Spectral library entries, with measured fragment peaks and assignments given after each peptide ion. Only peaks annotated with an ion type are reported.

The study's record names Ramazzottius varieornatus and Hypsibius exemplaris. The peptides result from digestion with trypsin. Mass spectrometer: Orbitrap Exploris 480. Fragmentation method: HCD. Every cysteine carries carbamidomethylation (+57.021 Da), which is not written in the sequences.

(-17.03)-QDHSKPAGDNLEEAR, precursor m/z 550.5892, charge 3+
(175.119, 3108) y1,
(246.156, 7325) y2,
(364.125, 2898) b3,
(375.199, 4158) y3,
(455.191, 3022) PAGDN internal,
(486.231, 4455) y4-H2O,
(504.242, 10000) y4,
(527.744, 3285) y10-NH3^2,
(544.588, 4440) prec-H2O^3,
(617.323, 5272) y5,
(731.375, 3440) y6,
(886.385, 3588) y8-NH3
Conf.: firm

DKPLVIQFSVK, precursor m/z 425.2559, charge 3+
(147.113, 4272) y1,
(183.150, 1964) PL-CO internal,
(211.145, 3633) PL internal,
(226.119, 1342) b2-H2O,
(242.150, 1826) IQ internal,
(246.181, 2991) y2,
(276.136, 1395) QF internal,
(310.213, 5059) PLV internal,
(315.202, 852) y3-H2O,
(333.213, 4680) y3,
(437.241, 1685) b4-NH3,
(438.309, 1345) KPLV internal,
(454.267, 4648) b4,
(480.281, 8652) y4,
(536.310, 3960) b5-NH3,
(553.334, 10000) b5,
(590.330, 2289) y5-H2O,
(591.315, 7988) y5-NH3,
(608.340, 7212) y5,
(666.420, 1421) b6,
(721.426, 4487) y6
Conf.: firm

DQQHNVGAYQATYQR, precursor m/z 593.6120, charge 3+
(175.121, 1345) y1,
(292.130, 1691) YQ internal,
(567.290, 4315) y4,
(623.255, 1661) b5,
(638.329, 10000) y5,
(722.316, 2219) b6,
(749.368, 3447) y6-NH3,
(766.385, 4529) y6,
(779.347, 3562) b7,
(850.380, 6419) b8
Conf.: firm